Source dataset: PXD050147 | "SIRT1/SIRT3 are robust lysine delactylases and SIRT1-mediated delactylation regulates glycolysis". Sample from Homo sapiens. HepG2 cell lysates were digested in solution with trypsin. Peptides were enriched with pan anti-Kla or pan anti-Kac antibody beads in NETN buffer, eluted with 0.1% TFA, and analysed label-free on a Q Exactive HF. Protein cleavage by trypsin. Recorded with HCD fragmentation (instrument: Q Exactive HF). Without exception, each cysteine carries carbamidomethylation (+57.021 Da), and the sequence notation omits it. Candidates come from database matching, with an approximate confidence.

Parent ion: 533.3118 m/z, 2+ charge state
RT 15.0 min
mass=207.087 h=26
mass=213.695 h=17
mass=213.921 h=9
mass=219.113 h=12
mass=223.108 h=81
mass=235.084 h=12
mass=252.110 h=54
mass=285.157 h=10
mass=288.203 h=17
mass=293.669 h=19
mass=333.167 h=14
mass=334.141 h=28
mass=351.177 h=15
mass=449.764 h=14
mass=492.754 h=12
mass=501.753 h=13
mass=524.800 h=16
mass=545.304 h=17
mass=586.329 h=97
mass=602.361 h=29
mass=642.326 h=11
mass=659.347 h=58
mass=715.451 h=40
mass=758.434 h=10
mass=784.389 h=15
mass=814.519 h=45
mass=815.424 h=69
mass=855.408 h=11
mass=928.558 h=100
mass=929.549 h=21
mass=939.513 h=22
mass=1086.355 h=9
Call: HNVIK[Acetyl]TGVR
Estimated probability: 99%
Neutral mass: 1064.609 Da | Order not fixed by the main ion series: K5-R9
Interpreted peaks:
m/z 235.084: b2-NH3
m/z 252.110: b2
m/z 333.167: b3-H2O
m/z 351.177: b3
m/z 524.800: precursor-NH3^2
m/z 602.361: y5
m/z 715.451: y6
m/z 814.519: y7
m/z 928.558: y8